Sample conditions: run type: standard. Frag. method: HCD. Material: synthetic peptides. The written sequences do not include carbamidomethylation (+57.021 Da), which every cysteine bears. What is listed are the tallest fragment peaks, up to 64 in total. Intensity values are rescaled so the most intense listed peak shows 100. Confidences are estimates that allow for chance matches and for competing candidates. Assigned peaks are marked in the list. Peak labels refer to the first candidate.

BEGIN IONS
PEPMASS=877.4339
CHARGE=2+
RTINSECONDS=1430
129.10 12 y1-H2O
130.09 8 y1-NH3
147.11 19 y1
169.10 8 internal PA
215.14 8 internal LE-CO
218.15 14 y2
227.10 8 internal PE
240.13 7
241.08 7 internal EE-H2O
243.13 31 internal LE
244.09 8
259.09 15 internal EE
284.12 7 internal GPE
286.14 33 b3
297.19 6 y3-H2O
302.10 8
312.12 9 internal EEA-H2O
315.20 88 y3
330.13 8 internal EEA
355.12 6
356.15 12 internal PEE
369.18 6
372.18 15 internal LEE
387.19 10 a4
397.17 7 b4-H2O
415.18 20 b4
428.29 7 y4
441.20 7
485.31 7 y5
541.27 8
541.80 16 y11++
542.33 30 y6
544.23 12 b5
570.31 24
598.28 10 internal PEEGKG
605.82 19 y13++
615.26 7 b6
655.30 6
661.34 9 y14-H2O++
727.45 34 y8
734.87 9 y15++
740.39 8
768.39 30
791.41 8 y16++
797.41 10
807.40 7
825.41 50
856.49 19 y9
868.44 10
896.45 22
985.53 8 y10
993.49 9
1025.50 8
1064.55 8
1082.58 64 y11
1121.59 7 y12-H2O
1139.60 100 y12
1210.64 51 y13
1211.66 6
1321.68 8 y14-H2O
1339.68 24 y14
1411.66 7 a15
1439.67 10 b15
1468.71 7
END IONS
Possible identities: {"GDLEEAGPEEGKGGLPAK": 0.99}
Formula: C74H120N20O29; Explained intensity: 76%; Bond coverage: 15 of 17